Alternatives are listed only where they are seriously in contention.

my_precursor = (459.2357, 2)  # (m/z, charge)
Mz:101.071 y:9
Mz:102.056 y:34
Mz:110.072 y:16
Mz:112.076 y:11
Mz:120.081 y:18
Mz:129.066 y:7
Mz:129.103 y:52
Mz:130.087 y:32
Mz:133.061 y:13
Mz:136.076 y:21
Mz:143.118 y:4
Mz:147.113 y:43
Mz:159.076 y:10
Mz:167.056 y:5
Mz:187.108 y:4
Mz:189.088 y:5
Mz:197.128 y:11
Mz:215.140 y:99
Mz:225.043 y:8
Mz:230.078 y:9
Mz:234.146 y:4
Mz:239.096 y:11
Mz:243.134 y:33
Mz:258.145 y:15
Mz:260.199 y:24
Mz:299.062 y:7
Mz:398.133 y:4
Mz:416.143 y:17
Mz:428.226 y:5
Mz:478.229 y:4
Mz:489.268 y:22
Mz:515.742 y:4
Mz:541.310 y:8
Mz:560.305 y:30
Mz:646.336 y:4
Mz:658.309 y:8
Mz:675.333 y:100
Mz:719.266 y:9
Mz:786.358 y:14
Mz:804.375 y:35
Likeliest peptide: LEN[+0.9840]AGGDLK, confident
Modified residues: deamidation on N3; Precursor mass error: +7.3 ppm; Protein match: GMP synthase [glutamine-hydrolyzing] (GMPS, P49915); Residues: 10-18; Species: Homo sapiens; Precursor neutral mass: 916.457 Da; Order not shown by the fragments: G5-D7
Explained peaks:
m/z 147.113: y(1)
m/z 260.199: y(2)
m/z 489.268: y(5)
m/z 560.305: y(6)
m/z 675.333: y(7)
m/z 804.375: y(8)
m/z 243.134: b(2)
m/z 129.103: y(1)-18
m/z 130.087: y(1)-17
m/z 658.309: y(7)-17
m/z 786.358: y(8)-18
m/z 215.140: a(2)
m/z 101.071: int(AG-28)
m/z 129.066: int(AG)
m/z 230.078: int(GGD)
m/z 102.056: E immonium

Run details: Sample: Homo sapiens. The protease used was trypsin. How were the ions fragmented? By HCD.